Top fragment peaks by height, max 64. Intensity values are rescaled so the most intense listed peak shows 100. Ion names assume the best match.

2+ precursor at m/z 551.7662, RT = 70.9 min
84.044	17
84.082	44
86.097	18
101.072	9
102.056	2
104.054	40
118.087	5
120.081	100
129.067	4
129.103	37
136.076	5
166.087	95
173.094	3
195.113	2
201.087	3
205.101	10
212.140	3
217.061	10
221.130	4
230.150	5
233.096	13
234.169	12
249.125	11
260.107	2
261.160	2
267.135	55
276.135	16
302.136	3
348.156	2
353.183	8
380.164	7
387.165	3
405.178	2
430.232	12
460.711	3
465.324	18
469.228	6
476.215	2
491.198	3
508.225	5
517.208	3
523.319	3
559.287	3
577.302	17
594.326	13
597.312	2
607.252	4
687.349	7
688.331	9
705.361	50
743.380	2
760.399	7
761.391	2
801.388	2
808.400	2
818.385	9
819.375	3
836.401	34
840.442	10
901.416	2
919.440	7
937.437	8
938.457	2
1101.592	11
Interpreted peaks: 120.081 [imm. F] | 166.087 [y1] | 267.135 [y2] | 705.361 [b6] | 84.082 [imm. K-NH3] | 104.054 [imm. M] | 836.401 [b7] | 577.302 [b5] | 84.044 [imm. E-H2O] | 276.135 [internal FQ] | 233.096 [internal MT] | 430.232 [b4] | 249.125 [y2-H2O] | 205.101 [internal MT-CO] | 101.072 [imm. Q] | 688.331 [b6-NH3] | 818.385 [b7-H2O] | 353.183 [b6++] | 380.164 [y3-H2O] | 687.349 [b6-H2O] | 919.440 [b8-H2O] | 469.228 [b8++] | 230.150 [b2] | 508.225 [y4-H2O] | 819.375 [b7-NH3] | 460.711 [b8-NH3++] | 302.136 [internal TAE] | 212.140 [b2-H2O] | 173.094 [internal TA] | 201.087 [internal AE] | 559.287 [b5-H2O] | 387.165 [internal EFQ-H2O] | 348.156 [internal AEF] | 808.400 [a7] | 405.178 [internal EFQ] | 102.056 [imm. E] | 260.107 [internal QM] | 476.215 [internal AEFQ]
Peptide: KTAEFQMTF [0.99]
PTMs: none
Chemical formula: C50H75N11O15S
Calculated mass: 1101.5165 Da
Precursor mass error: +1.2 ppm
Intensity explained: 76%
Cleavages seen: 6 of 8
Protein match: Myelin proteolipid protein (PLP1, P60201)
Taxon: Homo sapiens
Precursor neutral mass: 1101.518 Da
Order not shown by the fragments: K1-T2, A3-E4

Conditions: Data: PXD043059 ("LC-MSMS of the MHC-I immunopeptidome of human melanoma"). Sample organism: Homo sapiens. Sample details: extract: MHC class I immunoprecipitated peptides. Enzyme field: none; sample not digested. The instrument used was orbitrap.